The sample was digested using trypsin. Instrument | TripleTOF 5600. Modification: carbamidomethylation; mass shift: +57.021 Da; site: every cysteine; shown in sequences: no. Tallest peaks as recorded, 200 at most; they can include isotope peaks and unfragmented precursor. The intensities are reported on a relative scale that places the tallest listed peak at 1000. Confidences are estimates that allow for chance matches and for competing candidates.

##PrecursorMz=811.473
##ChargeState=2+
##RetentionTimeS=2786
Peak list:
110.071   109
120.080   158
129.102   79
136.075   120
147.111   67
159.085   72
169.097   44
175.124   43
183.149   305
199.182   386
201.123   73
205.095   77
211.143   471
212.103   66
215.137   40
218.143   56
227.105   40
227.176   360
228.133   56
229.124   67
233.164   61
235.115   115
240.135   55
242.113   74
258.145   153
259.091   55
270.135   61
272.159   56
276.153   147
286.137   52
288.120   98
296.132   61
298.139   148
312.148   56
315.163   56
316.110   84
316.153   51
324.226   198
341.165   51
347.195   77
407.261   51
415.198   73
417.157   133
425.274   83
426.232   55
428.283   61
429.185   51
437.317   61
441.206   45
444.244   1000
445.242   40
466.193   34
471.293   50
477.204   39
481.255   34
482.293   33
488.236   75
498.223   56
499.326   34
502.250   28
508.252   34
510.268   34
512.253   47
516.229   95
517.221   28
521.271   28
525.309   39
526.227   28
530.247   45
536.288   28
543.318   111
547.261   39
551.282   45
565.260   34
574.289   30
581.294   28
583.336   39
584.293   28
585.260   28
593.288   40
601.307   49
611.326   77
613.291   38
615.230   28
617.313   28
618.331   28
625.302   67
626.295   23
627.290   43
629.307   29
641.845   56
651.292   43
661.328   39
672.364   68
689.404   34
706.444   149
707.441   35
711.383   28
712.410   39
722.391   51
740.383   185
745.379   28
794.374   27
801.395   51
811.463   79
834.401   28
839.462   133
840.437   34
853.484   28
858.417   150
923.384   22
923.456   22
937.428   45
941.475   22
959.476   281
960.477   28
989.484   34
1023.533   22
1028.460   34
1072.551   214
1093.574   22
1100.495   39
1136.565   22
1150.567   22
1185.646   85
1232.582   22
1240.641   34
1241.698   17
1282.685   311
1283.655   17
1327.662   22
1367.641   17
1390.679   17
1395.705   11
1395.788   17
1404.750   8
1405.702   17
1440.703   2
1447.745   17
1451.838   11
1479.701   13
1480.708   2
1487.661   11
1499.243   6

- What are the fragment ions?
  y1+ at 147.11, y2+ at 276.15, y3+ at 347.20, y4+ at 444.24, y5+ at 543.32, y6+ at 672.36, y7+ at 801.40, y8+ at 858.42, y9+ at 959.48, y10+ at 1072.55, y11+ at 1185.65, y12+ at 1282.69, y12++ at 641.85, y13+ at 1395.79, b2+ at 227.18, b4+ at 437.32, y1-H2O+ at 129.10, y2-H2O+ at 258.15, y4-H2O+ at 426.23, y5-H2O+ at 525.31, y9-H2O+ at 941.48, a2+ at 199.18, int(ITG) at 272.16, int(TGE) at 288.12, int(PAE) at 298.14, int(LIP) at 324.23, int(PLIT) at 425.27, y9+ iso1 at 960.48

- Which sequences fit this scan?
  LLIPLITGEEVPAEK (very high, 99%)

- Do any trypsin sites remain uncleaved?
  No site was missed.

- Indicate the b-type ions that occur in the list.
  b2 and b4.

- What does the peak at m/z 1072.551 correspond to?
  The peak at m/z 1072.551 is y10+: the last 10 residues (ITGEEVPAEK), charge 1+.